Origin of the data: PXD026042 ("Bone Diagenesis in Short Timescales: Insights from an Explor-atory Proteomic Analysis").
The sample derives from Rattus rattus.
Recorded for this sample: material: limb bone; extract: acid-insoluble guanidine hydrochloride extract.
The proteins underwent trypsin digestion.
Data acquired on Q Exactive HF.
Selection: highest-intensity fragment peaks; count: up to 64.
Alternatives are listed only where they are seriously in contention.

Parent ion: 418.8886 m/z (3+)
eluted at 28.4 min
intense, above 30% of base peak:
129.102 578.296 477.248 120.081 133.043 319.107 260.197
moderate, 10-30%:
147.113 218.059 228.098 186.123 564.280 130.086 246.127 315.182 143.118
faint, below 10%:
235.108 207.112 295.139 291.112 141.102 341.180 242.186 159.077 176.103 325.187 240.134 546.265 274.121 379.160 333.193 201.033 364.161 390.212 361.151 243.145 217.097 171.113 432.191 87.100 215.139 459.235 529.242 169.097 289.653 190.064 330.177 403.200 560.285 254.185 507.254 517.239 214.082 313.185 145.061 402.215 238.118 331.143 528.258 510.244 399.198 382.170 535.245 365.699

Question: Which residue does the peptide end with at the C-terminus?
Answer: K = lysine.

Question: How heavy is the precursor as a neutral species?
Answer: From (m/z − 1.00728) × 3 we get 1253.644 Da.

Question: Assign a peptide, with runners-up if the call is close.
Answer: GKFSSGITGC(cam)LK, probability 99%

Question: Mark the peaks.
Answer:
mz,ion
147.113,y1
260.197,y2
477.248,y4
578.296,y5
289.653,y5 2+
186.123,b2
333.193,b3
507.254,b5
564.280,b6
129.102,y1-H2O
130.086,y1-NH3
242.186,y2-H2O
459.235,y4-H2O
560.285,y5-H2O
365.699,y7-H2O 2+
169.097,b2-NH3
315.182,b3-H2O
402.215,b4-H2O
403.200,b4-NH3
546.265,b6-H2O
330.177,b7-H2O 2+
143.118,internal-GI-CO
145.061,internal-SG
159.077,internal-TG
171.113,internal-GI
190.064,internal-GC(cam)-CO
207.112,internal-FS-CO
215.139,internal-IT
217.097,internal-FS-H2O
218.059,internal-GC(cam)
235.108,internal-FS
246.127,internal-C(cam)L-CO
274.121,internal-C(cam)L
319.107,internal-TGC(cam)
331.143,internal-GC(cam)L
379.160,internal-FSSG
432.191,internal-ITGC(cam)
120.081,imm. F
133.043,imm. C(cam)

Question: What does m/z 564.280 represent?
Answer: That peak, m/z 564.280, is b6: the first 6 residues (GKFSSG), charge 1+.